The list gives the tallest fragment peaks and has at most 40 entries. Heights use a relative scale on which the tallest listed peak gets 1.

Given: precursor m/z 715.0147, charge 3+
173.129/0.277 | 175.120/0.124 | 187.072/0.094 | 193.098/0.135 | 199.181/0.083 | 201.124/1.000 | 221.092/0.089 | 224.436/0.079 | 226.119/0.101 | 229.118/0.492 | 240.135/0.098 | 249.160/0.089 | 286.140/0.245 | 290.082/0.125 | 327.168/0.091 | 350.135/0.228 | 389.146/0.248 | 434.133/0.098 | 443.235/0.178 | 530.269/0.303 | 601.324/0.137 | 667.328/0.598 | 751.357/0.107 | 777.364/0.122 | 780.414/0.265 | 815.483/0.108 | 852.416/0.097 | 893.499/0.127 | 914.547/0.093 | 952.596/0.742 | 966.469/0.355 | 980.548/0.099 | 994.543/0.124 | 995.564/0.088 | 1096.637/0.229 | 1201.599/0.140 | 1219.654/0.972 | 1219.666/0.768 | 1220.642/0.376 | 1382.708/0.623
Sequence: DLGSC[Carbamidomethyl]EVYPQTLLHSPNGR
ID confidence: 99%
Not ruled out: none in contention
Molecular formula: C91H143N27O31S | Theoretical neutral mass: 2142.0164 Da | Intensity explained: 54% | Bonds covered: 11 of 18 | Source protein: Coatomer subunit beta' (BJF96_g3590, A0A2J8CRP9) | Location: 345-363
Interpreted peaks: y1 at 175.120 | a2 at 201.124 | int PQ at 226.119 | b2 at 229.118 | b3 at 286.140 | int C[Carbamidomethyl]E at 290.082 | int PQT at 327.168 | int GSC[Carbamidomethyl]E at 434.133 | y4 at 443.235 | y5 at 530.269 | y11-18^2 at 601.324 | y6 at 667.328 | y7 at 780.414 | y8 at 893.499 | y9 at 994.543 | y11 at 1219.654 | y12 at 1382.708

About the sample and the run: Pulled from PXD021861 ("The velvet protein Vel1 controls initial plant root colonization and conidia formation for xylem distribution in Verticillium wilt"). Source species: Verticillium dahliae JR2. Experimental condition: strain: JR2; material: mycelium; medium: potato dextrose medium; time: 72 h growth; extract: GFP-Trap affinity pull-down. Protease: trypsin. For these measurements the instrument was Q Exactive HF. Note that fragments of known charge are reported as if singly charged.